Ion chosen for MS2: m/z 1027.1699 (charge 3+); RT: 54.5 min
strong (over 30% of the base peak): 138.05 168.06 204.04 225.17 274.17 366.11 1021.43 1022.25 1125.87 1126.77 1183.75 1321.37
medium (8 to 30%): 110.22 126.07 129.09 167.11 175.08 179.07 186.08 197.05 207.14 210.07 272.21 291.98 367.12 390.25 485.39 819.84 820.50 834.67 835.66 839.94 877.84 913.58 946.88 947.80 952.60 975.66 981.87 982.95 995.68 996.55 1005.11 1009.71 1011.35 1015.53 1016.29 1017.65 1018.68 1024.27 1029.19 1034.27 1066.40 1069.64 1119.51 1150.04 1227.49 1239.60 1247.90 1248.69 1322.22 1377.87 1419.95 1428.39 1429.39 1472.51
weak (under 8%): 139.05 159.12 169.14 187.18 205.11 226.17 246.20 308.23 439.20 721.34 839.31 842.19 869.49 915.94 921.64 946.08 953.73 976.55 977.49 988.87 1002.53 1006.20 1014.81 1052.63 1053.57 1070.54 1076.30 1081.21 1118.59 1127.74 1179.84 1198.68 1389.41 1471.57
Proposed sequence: HSTIFENLANKADRDQYELLCLDNTR (high)
Modifications: none | Calculated monoisotopic mass: 3078.4829 Da | Precursor mass error: +1.6 ppm | Matched intensity: 28% | Backbone bonds with an ion: 14 of 25 | From protein: Serotransferrin (TF, P02787) | Protein's organism: Homo sapiens | Measured neutral mass: 3078.488 Da | Stretches of unproven order: E6-N7, N10-A12, R14-Q16, E18-D23, N24-T25
Fragment matches:
1021.43,precursor-H2O(3+)
1125.87,y19(2+)
1321.37,y22(2+)
225.17,b2
1069.64,y18(2+)
981.87,y25(3+)
1247.90,y21(2+)
1428.39,y24(2+)
390.25,y3
952.60,y24(3+)
1377.87,y23(2+)
175.08,y1
110.22,immonium H
819.84,y13(2+)
1034.27,y17(2+)
197.05,a2
877.84,y14(2+)
996.55,b9-NH3
207.14,b2-H2O
1239.60,y10
308.23,b3-H2O
439.20,b4
1002.53,b17(2+)

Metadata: The sample was sourced from Homo sapiens. The sample: material: cerebrospinal fluid. Enzyme: trypsin. Spectra were recorded on Orbitrap Fusion Lumos using HCD fragmentation. Fragment tolerance: 0.5 m/z.